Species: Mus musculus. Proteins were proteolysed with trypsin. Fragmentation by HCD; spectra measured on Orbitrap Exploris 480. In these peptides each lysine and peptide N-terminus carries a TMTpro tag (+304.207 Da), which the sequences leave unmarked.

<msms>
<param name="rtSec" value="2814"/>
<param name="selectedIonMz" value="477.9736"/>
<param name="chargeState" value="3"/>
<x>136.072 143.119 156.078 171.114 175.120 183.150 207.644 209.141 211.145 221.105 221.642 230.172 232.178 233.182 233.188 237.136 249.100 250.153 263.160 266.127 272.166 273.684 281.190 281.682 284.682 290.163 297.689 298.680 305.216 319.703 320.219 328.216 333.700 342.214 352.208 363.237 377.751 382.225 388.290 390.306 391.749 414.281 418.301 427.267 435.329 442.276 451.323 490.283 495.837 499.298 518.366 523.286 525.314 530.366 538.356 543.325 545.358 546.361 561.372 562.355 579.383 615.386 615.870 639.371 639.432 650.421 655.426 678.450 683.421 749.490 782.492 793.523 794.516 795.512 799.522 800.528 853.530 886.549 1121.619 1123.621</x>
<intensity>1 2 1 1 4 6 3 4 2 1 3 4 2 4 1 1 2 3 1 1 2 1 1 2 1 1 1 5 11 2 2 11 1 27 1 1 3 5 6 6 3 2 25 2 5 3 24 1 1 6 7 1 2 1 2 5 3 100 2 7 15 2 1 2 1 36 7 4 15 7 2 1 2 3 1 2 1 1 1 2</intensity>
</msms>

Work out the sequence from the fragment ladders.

A precursor at m/z 477.9736 with charge 3+ means a neutral mass of 1430.899 Da.

y-ion series, C-terminus onward, starting at 19.018 (water plus a proton):
y1 451.323: +432.305 = K(+304.21)
y2 579.383: +128.060 = Q
y3 650.421: +71.038 = A
y4 749.490: +99.069 = V
y5 886.549: +137.059 = H
What is left from the last y ion to MH+: 545.36 = possibly L/I + Q, after taking off the terminal +304.21

Take a proton (1.007) as the start and read the b series from the N-terminus:
b1 418.301: +417.294 = L/I with the terminal +304.21
b2 546.361: +128.060 = Q
b3 683.421: +137.060 = H
b4 782.492: +99.071 = V
b5 853.530: +71.038 = A
Taking water and the last b ion from MH+ leaves 560.37 = possibly K(+304.21) + Q

Match: LQHVAQK, calculated mass 1430.885 Da. The mass differences alone cannot distinguish L from I.

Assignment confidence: 0.99
Fragment ions:
| m/z | ion |
|---|---|
| 451.323 | y1 +K |
| 579.383 | y2 +Q |
| 650.421 | y3 +A |
| 749.490 | y4 +V |
| 886.549 | y5 +H |
| 418.301 | b1 +L |
| 546.361 | b2 +Q |
| 683.421 | b3 +H |
| 342.214 | b3 2+ |
| 782.492 | b4 +V |
| 391.749 | b4 2+ |
| 853.530 | b5 +A |
| 427.267 | b5 2+ |
| 561.372 | y2-H2O |
| 562.355 | y2-NH3 |
| 281.682 | y2-NH3 2+ |
| 499.298 | y6-NH3 2+ |
| 333.700 | b3-NH3 2+ |
| 390.306 | a1 |
| 518.366 | a2 |
| 655.426 | a3 |
| 143.119 | int VA-CO |
| 171.114 | int VA |
| 209.141 | int HV-CO |
| 237.136 | int HV |
| 266.127 | int QH |
| 305.216 | intact tag |